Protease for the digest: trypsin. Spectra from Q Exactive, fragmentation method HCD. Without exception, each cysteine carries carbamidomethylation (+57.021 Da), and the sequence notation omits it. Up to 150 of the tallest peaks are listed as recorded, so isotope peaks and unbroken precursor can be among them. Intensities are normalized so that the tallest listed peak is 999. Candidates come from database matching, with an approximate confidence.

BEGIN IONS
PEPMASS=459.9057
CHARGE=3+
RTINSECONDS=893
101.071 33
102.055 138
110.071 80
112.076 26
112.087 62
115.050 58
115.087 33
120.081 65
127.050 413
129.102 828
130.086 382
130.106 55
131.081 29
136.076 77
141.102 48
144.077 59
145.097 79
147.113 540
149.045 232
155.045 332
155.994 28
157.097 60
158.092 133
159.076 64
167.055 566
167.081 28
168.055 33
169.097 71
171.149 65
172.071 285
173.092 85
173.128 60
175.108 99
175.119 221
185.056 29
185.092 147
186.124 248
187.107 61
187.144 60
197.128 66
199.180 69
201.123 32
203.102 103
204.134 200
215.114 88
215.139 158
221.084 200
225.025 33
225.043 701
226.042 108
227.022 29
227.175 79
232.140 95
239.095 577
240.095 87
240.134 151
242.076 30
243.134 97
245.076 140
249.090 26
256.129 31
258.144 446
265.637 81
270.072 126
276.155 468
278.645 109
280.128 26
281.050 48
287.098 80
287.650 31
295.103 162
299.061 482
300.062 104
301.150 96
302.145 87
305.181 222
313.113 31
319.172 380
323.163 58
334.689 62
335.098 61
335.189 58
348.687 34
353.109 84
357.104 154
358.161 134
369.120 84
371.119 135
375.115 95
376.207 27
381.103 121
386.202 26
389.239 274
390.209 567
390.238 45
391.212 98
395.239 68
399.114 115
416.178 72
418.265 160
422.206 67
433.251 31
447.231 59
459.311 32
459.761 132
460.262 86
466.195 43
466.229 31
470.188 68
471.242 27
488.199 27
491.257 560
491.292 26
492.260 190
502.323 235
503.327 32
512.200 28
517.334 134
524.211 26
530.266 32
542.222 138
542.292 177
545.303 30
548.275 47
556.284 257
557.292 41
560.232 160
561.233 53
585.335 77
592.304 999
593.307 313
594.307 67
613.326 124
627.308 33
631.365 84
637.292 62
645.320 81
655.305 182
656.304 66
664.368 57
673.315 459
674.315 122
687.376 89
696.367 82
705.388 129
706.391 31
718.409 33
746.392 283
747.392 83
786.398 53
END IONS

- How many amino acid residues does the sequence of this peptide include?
  Peptide length = 14 residues.

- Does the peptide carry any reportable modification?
  Nope.

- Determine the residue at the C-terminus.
  R, arginine.

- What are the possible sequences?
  {"GKDDGSIITTASGR": "very high, 99%"}

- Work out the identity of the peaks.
  - y1+, 175.119
- y2+, 232.140
- y3+, 319.172
- y4+, 390.209
- y5+, 491.257
- y6+, 592.304
- y7+, 705.388
- b2+, 186.124
- b3+, 301.150
- b4+, 416.178
- b6+, 560.232
- b7+, 673.315
- b8+, 786.398
- b11++, 530.266
- y1-NH3+, 158.092
- y2-NH3+, 215.114
- y3-NH3+, 302.145
- y6-H2O++, 287.650
- y7-H2O+, 687.376
- b2-NH3+, 169.097
- b6-H2O+, 542.222
- b7-H2O+, 655.305
- a7+, 645.320
- internal GSI-H2O, 240.134
- internal GSI, 258.144
- internal DDGS, 375.115
- imm(R-NH3), 112.087
- y4+ isotope, 391.212
- y5+ isotope, 492.260
- b6+ isotope, 561.233
- y6+ isotope, 593.307
- y6+ 2nd isotope, 594.307
- b7-H2O+ isotope, 656.304
- b7+ isotope, 674.315
- y7+ isotope, 706.391

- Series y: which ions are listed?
  y1, y2, y3, y4, y5, y6 and y7.

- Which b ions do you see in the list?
  b2, b3, b4, b6, b7, b8 and b11.